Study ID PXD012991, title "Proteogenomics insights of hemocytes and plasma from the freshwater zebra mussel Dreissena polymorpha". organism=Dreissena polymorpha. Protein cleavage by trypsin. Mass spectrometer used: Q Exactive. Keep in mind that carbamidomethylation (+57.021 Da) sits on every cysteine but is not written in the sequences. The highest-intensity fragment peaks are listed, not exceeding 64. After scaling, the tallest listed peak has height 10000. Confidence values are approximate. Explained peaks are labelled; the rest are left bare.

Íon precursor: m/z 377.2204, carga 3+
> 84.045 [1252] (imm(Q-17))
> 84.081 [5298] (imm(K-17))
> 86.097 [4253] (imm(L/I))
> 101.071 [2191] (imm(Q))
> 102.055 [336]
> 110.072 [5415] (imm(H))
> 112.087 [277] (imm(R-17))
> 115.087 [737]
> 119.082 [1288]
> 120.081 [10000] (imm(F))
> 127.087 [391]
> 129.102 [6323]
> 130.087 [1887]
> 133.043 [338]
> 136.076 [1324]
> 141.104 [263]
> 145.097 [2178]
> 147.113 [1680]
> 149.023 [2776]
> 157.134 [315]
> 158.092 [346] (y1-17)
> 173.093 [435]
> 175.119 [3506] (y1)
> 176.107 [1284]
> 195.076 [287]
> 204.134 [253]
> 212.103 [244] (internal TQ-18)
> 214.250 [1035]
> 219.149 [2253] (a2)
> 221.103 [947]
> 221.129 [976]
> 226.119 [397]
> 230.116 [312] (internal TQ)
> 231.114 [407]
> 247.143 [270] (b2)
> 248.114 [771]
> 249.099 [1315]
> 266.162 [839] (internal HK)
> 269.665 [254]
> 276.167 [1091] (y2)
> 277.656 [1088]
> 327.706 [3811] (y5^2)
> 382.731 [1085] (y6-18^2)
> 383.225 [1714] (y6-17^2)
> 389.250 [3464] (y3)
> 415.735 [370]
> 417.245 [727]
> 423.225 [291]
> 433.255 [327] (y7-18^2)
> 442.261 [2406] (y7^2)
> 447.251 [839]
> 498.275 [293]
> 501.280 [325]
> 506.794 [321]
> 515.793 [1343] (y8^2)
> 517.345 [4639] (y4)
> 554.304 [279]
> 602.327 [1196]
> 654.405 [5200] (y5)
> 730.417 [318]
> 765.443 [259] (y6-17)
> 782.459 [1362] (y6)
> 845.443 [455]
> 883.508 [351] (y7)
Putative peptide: VFTQHKLTR
Confidence: 99%
Next best: none
Modifications: none | Elemental formula: C51H84N16O13 | Theoretical neutral mass: 1128.6404 Da | Backbone bonds with an ion: 8 of 8 | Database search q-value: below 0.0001 | Species: Dreissena polymorpha